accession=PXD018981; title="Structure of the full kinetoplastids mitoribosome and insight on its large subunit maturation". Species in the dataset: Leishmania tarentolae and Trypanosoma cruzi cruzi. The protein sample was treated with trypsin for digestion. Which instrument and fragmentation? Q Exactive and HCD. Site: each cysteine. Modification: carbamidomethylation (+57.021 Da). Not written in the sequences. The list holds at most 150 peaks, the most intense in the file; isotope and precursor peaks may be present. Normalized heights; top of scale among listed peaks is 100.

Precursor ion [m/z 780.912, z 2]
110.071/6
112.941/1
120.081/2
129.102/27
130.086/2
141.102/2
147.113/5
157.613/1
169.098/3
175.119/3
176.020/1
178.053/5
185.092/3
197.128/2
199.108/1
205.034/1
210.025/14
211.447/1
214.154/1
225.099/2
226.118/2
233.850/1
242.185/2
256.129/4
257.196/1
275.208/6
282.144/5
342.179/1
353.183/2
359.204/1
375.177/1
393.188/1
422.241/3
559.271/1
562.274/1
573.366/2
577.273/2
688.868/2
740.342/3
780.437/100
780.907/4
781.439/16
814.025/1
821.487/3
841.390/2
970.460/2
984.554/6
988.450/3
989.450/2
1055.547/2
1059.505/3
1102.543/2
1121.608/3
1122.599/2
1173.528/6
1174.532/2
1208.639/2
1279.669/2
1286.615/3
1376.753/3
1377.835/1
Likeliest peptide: [+42.0106]-AAPASHYTFANLKK - confident
Modified residues: acetylation on the N-terminus
Elemental formula: C72H109N19O20
Calculated mass: 1559.8096 Da
Share of listed intensity explained: 41%
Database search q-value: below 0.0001
Protein match: Uncharacterized protein (LtaPh_0301400, A0A640KCN9)
Protein's organism: Leishmania tarentolae
Assigned peaks: imm(H) = 110.071; imm(F) = 120.081; y1-H2O = 129.102; y1-NH3 = 130.086; internal AP-CO = 141.102; y1 = 147.113; internal AP = 169.098; b2 = 185.092; internal SH = 225.099; internal LK = 242.185; internal PAS = 256.129; y2-H2O = 257.196; y2 = 275.208; b3 = 282.144; b4 = 353.183; internal PASH = 393.188; y5 = 573.366; b6 = 577.273; y12^2+ = 688.868; b7 = 740.342; precursor^2+ = 780.907; y7 = 821.487; b8 = 841.390; y8 = 984.554; b9 = 988.450; b9 iso1 = 989.450; y9 = 1121.608; b11 = 1173.528; b11 iso1 = 1174.532; y10 = 1208.639; y11 = 1279.669; b12 = 1286.615